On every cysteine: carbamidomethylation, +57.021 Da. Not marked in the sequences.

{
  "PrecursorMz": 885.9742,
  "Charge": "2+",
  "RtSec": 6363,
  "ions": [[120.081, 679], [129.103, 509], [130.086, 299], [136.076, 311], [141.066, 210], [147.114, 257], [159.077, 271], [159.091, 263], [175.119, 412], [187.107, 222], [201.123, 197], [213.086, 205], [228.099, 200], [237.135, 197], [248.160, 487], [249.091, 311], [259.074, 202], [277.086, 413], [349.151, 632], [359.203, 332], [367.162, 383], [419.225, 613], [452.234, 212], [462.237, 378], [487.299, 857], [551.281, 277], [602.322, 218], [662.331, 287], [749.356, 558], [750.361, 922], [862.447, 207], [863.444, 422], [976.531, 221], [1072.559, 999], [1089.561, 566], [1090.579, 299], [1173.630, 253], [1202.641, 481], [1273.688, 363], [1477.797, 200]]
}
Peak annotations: {"175.119": "y1 +R", "359.203": "y3 +PS", "487.299": "y4 +K", "602.322": "y5 +D", "1089.561": "y9", "1202.641": "y10 +I", "1273.688": "y11 +A", "1072.559": "y9-NH3", "367.162": "b4-H2O", "551.281": "b6-H2O"}
Sequence: EPASIAICTLLDKPSR - high
Modifications: only the fixed ones
Monoisotopic mass: 1769.9346 Da
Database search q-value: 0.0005
Protein: Hypoxanthine phosphoribosyltransferase (hpt, B4EU98)
Residues: 121-136
Species: Proteus mirabilis
Precursor neutral mass: 1769.934 Da

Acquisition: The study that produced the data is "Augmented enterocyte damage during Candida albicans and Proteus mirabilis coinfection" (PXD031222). Species listed for the study: Candida albicans and Proteus mirabilis HI4320. The study asks why coinfection of enterocytes with Candida albicans and Proteus mirabilis causes more host cell damage than either microbe alone. For proteomics, P. mirabilis was grown in plain cell culture medium (KBM) or in Candida-conditioned KBM (CCM) for 5 h. Bacterial pellets (proteome) and supernatants (secretome) were analysed to compare hemolysin HpmA abundance. Conditions of this sample: strain: HI4320; medium: KBM cell culture medium; treatment: none (unconditioned medium); time: 5 h. Protease used: trypsin. Acquisition was done on Q Exactive HF.